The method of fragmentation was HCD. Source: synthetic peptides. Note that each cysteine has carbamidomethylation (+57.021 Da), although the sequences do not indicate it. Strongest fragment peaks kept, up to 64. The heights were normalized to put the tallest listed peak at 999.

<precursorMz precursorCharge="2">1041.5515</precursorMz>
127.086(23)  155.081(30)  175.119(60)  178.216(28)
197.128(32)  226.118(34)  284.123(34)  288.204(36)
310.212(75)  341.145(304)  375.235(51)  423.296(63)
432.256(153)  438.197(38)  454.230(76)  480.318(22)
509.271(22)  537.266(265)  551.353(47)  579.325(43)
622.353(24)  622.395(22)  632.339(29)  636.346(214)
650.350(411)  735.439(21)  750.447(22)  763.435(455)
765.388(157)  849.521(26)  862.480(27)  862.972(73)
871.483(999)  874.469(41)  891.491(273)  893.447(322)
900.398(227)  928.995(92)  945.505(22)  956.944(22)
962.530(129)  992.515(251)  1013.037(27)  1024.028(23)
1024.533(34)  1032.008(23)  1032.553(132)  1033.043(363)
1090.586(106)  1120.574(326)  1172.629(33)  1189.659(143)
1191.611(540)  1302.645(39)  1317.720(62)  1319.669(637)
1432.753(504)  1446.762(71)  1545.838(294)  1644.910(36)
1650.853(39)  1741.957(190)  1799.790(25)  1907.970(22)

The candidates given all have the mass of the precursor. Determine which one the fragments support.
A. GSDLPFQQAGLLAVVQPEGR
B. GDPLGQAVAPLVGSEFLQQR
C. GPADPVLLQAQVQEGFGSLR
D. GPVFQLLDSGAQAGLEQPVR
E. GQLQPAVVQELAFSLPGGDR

C (GPADPVLLQAQVQEGFGSLR). Totals of matched b and y ions: 3 for A, 3 for B, 34 for C, 4 for D and 4 for E.

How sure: 99%
Fragment matches: 127.086 a2, 155.081 b2, 175.119 y1, 197.128 int PV, 226.118 b3, 284.123 int PAD, 288.204 y2, 310.212 int PVL, 341.145 b4, 375.235 y3, 423.296 int PVLL, 432.256 y4, 438.197 b5, 509.271 a6, 537.266 b6, 551.353 int PVLLQ, 579.325 y5, 622.353 a7, 622.395 int PVLLQA, 632.339 b7-H2O, 636.346 y6, 650.350 b7, 735.439 a8, 763.435 b8, 765.388 y7, 862.480 y16-H2O^2+, 862.972 y16-NH3^2+, 871.483 y16^2+, 874.469 b9-NH3, 891.491 b9, 893.447 y8, 928.995 y17^2+, 945.505 b10-NH3, 962.530 b10, 992.515 y9, 1013.037 y19^2+, 1032.553 prec-H2O^2+, 1033.043 prec-NH3^2+, 1090.586 b11, 1120.574 y10, 1172.629 b12-NH3, 1189.659 b12, 1191.611 y11, 1302.645 y12-NH3, 1317.720 b13, 1319.669 y12, 1432.753 y13, 1446.762 b14, 1545.838 y14, 1644.910 y15, 1650.853 b16, 1741.957 y16, 1907.970 b19